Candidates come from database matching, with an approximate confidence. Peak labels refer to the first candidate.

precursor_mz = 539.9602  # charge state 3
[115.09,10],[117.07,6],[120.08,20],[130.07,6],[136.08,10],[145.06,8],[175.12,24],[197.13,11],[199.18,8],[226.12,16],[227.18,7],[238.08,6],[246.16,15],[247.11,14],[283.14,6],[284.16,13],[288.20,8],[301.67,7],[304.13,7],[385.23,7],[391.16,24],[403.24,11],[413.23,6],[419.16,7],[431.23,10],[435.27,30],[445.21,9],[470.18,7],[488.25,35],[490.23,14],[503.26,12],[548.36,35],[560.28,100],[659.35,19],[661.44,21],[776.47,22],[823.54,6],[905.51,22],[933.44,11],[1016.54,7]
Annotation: y1 = 175.12, y2 = 288.20, y3 = 435.27, y4 = 548.36, y5 = 661.44, y6 = 776.47, y7 = 905.51, b2 = 197.13, b3 = 284.16, b4 = 431.23, b5 = 488.25, y8-NH3 = 1016.54, y11-NH3²⁺ = 659.35, int. GS-CO = 117.07, int. GS = 145.06, int. LL-CO = 199.18, int. PQ = 226.12, int. LL = 227.18, int. GPQ = 283.14, immonium F = 120.08
Rank 1: (+26.02)-IGSFGPQEDLLFLR
Posterior probability: 90%
Theoretical neutral mass: 1616.8562 Da | Mass error: +1.6 ppm | Explained intensity: 53% | Protein: Acetyl-CoA carboxylase 1 (ACACA, Q13085) | Protein positions: 1688-1701 | Order not shown by the fragments: I1-G2, P6-Q7

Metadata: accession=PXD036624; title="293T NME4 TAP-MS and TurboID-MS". The origin of the sample is Homo sapiens. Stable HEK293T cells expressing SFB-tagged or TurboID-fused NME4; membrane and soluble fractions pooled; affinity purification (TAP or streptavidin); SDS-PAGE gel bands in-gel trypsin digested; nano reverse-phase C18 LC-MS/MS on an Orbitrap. Experimental condition: strain: HEK293T; material: cells; treatment: bait: NME4. Digestion enzyme: trypsin. MS2 spectra: HCD, acquired on Q Exactive HF.